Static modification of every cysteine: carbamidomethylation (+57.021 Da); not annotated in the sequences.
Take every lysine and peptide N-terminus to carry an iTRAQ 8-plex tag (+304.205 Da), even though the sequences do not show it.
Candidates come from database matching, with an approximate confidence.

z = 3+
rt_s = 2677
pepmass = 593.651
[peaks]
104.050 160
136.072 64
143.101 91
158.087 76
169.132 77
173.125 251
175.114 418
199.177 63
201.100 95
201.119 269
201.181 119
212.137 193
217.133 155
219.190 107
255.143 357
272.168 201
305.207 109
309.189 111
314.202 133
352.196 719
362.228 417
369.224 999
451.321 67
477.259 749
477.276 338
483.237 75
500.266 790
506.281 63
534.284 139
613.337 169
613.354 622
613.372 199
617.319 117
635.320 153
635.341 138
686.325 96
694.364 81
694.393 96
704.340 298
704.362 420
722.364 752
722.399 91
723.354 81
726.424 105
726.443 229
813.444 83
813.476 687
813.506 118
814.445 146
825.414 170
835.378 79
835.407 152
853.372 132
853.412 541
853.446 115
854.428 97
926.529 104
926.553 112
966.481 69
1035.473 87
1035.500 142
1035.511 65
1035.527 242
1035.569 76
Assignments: 272.168 y_2; 369.224 y_3; 500.266 y_4; 613.354 y_5; 726.424 y_6; 813.476 y_7; 926.553 y_8; 362.228 b_1; 477.259 b_2; 534.284 b_3; 635.341 b_4; 722.364 b_5; 853.412 b_6; 966.481 b_7; 255.143 y_2-NH3; 352.196 y_3-NH3; 483.237 y_4-NH3; 617.319 b_4-H2O; 704.362 b_5-H2O; 835.378 b_6-H2O; 1035.511 b_8-H2O; 506.281 a_3; 694.364 a_5; 825.414 a_6
Rank 1: GN[Deamidated]GTSMISLIMPPR
Estimated confidence: 0.99
Modified residues: deamidation on N2
Formula: C69[13C]7H131N20[15N]O23S2
Monoisotopic mass: 1777.9373 Da
Matched intensity: 59%
Backbone bonds with an ion: 12 of 13
Observed mass: 1777.931 Da
Order not shown by the fragments: P13-R14

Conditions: Derived from Arachis hypogaea. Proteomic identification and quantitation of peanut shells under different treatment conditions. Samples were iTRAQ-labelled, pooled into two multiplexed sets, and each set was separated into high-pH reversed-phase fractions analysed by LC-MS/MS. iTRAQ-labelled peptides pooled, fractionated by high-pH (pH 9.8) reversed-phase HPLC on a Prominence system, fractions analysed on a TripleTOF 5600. Sample details: run type: fraction series; material: shell; extract: high-pH reversed-phase peptide fraction; itraq channels: mixed treatment conditions. Cleaved with trypsin. For these measurements the instrument was TripleTOF 5600.